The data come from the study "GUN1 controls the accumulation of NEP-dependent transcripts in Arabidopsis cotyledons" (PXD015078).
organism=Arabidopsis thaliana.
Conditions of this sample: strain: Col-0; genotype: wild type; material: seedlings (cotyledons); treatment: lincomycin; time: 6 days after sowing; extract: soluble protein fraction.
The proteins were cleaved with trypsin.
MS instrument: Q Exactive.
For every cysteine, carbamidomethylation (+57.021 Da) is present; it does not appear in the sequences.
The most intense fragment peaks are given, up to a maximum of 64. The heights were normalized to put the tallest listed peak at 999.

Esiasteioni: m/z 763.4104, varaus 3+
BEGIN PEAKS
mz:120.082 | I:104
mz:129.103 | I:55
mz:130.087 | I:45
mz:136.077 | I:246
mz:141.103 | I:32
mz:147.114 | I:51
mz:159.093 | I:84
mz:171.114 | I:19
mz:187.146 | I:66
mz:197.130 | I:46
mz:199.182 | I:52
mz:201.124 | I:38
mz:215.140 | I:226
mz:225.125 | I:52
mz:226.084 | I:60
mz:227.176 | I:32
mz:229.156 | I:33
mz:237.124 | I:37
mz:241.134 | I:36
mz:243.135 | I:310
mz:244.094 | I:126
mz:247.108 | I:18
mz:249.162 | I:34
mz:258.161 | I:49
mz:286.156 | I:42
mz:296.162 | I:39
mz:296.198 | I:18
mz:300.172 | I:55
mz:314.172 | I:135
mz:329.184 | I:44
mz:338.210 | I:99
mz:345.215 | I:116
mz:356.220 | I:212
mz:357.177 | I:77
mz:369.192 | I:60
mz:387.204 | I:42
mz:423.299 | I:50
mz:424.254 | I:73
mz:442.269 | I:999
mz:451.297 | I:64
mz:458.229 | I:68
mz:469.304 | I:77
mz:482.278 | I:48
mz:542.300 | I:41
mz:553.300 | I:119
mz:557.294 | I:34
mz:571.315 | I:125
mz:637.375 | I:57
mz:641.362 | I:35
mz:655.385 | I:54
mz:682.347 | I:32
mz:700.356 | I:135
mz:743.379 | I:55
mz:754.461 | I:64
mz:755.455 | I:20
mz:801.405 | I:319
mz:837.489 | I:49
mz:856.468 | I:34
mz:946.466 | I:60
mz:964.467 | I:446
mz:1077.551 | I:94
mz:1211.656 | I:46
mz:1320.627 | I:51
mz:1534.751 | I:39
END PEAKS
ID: ELLIWVTINEIYTEEPPTK (prob. 0.99)
Mods: none
Molecular formula: C107H166N22O33
Theoretical neutral mass: 2287.1988 Da
Share of listed intensity explained: 83%
Backbone bonds with an ion: 14 of 18
Precursor neutral mass: 2287.209 Da
Residues whose order the peaks leave open: E1-L2, T7-I8, N9-E10, P17-T18
Labelled peaks:
y1-H2O: 129.103
y1-NH3: 130.087
imm Y: 136.077
y1: 147.114
imm W: 159.093
LL-CO internal: 199.182
VT internal: 201.124
a2: 215.140
b2-H2O: 225.125
NE-H2O internal: 226.084
LL internal: 227.176
b2: 243.135
NE internal: 244.094
y5++: 286.156
PPT internal: 296.162
IW internal: 300.172
TIN internal: 329.184
b3-H2O: 338.210
y3: 345.215
b3: 356.220
INE internal: 357.177
WVT-H2O internal: 369.192
WVT internal: 387.204
y4-H2O: 424.254
y4: 442.269
b4-H2O: 451.297
TINE internal: 458.229
b4: 469.304
y5-H2O: 553.300
y5: 571.315
b5-H2O: 637.375
b5: 655.385
y6-H2O: 682.347
y6: 700.356
b6: 754.461
y7: 801.405
b7-H2O: 837.489
y8-H2O: 946.466
y8: 964.467
y9: 1077.551
y11: 1320.627